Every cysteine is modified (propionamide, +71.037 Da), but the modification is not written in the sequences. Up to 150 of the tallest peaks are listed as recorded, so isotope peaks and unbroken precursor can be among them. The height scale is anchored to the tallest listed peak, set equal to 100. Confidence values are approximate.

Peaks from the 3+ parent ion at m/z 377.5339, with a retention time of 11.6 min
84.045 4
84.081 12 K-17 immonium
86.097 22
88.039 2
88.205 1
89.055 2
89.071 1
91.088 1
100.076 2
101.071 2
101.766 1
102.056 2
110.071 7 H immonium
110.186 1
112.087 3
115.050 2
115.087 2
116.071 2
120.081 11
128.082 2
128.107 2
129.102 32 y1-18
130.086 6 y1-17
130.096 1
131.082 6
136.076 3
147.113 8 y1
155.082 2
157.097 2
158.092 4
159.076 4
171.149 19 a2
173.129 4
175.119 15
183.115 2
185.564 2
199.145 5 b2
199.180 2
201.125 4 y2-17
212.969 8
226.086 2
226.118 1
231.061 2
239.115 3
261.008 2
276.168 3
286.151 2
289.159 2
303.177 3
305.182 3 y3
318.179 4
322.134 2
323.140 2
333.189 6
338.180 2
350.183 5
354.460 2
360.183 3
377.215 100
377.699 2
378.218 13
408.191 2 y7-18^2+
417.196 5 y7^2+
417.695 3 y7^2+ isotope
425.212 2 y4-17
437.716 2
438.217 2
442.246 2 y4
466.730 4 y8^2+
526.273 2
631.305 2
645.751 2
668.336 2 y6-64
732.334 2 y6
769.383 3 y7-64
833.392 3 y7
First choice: VVVTM(+15.99)E(+14.02)HSAK
Estimated probability: 0.90
Share of listed intensity explained: 30% | Bonds covered: 6 of 9 | Protein: Succinyl-CoA:3-ketoacid-coenzyme A transferase (OXCT1, A0A3Q1LIX4) | Organism: Bos taurus | Observed mass: 1129.580 Da | Residues the ladder does not order: M5-E6, S8-A9

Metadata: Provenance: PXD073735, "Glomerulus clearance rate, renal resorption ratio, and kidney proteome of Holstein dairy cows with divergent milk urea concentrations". Sample origin: Bos taurus. Sample conditions: strain: German Holstein; material: kidney cortex and medulla; medium: total mixed ration, 15% crude protein. Peptides were generated by digestion with trypsin. The instrument used was Q Exactive HF.